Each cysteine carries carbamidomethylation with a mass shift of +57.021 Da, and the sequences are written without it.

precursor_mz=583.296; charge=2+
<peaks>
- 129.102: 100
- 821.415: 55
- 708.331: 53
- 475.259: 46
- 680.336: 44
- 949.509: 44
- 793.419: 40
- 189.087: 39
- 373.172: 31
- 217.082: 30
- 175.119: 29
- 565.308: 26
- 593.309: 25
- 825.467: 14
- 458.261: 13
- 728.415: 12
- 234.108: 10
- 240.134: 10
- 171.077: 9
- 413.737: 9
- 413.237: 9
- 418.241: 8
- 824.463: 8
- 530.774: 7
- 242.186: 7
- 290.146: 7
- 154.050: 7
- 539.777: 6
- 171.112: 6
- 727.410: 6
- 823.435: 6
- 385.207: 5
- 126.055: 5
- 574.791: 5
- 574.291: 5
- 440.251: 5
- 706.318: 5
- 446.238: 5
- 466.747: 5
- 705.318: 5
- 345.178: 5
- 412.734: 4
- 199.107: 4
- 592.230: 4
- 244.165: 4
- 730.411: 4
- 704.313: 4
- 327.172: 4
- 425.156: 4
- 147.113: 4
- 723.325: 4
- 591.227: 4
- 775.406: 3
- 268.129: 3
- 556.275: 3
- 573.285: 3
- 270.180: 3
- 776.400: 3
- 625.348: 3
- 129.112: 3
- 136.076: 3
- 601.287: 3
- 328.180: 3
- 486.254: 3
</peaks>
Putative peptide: SEK[Formyl]LDFKDR
P(correct): 0.70
Next best: SEKLDFK[Formyl]DR (confidence 0.15)
Observed mass: 1164.577 Da
What each peak is (top candidate): 129.112 = Imm-R, 175.119 = y1, 189.087 = a2, 217.082 = b2, 242.186 = internal K[Formyl]L-28, 270.180 = internal K[Formyl]L, 290.146 = y2, 345.178 = a3, 373.172 = b3, 385.207 = internal K[Formyl]LD, 418.241 = y3, 458.261 = a4, 466.747 = y7-17^2, 475.259 = y7^2, 486.254 = b4, 530.774 = y8-18^2, 539.777 = y8^2, 565.308 = y4, 573.285 = a5, 574.291 = parent-18^2, 574.791 = parent-18^2 iso1, 601.287 = b5, 680.336 = y5, 775.406 = y6-18, 776.400 = y6-17, 793.419 = y6, 949.509 = y7

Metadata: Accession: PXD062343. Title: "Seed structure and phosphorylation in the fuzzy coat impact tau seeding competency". The sample analysed here came from Homo sapiens. Sample details: treatment: SAPK4 (MAPK13) kinase. The proteins had been digested by trypsin. Acquired on Orbitrap Exploris 480 with HCD.